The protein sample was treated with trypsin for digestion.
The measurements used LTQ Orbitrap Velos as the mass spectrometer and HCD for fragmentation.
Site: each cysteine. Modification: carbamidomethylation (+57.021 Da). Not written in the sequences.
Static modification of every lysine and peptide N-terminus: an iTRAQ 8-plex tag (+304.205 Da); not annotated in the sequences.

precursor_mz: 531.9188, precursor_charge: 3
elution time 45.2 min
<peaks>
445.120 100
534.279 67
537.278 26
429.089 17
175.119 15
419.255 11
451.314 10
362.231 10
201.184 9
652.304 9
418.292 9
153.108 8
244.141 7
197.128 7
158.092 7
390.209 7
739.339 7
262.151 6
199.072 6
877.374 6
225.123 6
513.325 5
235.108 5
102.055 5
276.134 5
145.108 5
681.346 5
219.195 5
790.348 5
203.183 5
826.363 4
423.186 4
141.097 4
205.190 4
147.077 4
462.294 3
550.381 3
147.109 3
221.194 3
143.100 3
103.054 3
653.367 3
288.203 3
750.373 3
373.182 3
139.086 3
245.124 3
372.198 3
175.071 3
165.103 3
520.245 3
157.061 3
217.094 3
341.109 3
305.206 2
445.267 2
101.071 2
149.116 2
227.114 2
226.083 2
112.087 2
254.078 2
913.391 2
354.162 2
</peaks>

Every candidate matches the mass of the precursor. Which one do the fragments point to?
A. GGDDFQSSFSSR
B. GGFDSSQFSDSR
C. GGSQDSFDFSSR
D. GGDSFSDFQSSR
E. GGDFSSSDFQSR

Choose E, GGDFSSSDFQSR.

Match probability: 99%
Fragment ions:
534.279,b3
537.278,y4
175.119,y1
419.255,b2
362.231,b1
652.304,y5
244.141,y2-H2O
158.092,y1-NH3
390.209,y3
739.339,y6
262.151,y2
235.108,internal FS
276.134,internal FQ
681.346,b4
826.363,y7
147.077,internal SS-CO
750.373,b5-H2O
373.182,y3-NH3
245.124,y2-NH3
372.198,y3-H2O
175.071,internal SS
520.245,y4-NH3
157.061,internal SS-H2O
217.094,internal FS-H2O
101.071,immonium Q
112.087,immonium R-NH3
913.391,y8
354.162,y9³⁺